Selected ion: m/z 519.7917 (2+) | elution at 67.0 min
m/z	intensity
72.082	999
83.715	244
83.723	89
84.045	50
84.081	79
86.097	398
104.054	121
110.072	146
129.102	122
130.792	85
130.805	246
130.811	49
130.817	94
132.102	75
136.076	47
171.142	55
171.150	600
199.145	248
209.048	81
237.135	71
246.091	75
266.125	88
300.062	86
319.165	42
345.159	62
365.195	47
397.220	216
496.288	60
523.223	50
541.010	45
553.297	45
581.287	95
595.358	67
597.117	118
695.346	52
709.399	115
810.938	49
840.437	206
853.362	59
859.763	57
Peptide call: VVMNVVHQL (99%)
Chemical formula: C46H79N13O12S
Calculated monoisotopic mass: 1037.5692 Da
Precursor error: -0.3 ppm
Share of listed intensity explained: 66%
Observed mass: 1037.569 Da
Order taken from the database: H7-Q8
Assigned peaks:
72.082 → immonium V
84.045 → immonium Q-NH3
86.097 → immonium L/I
104.054 → immonium M
110.072 → immonium H
132.102 → y1
171.150 → a2
199.145 → b2
237.135 → int(VH)
246.091 → int(MN)
266.125 → int(HQ)
345.159 → int(VMN)
365.195 → int(VHQ)
397.220 → y3
496.288 → y4
595.358 → y5
709.399 → y6
840.437 → y7

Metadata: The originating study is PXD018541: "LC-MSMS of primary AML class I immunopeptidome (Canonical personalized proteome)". The biological source of the sample is Homo sapiens. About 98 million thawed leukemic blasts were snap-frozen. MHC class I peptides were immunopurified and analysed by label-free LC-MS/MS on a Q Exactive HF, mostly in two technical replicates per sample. Experimental condition: material: leukemic blasts; clinical group: acute myeloid leukemia; extract: MHC class I peptides. Was there a digestion step? No, the peptides were measured without protease treatment. The peptides were measured on Q Exactive HF.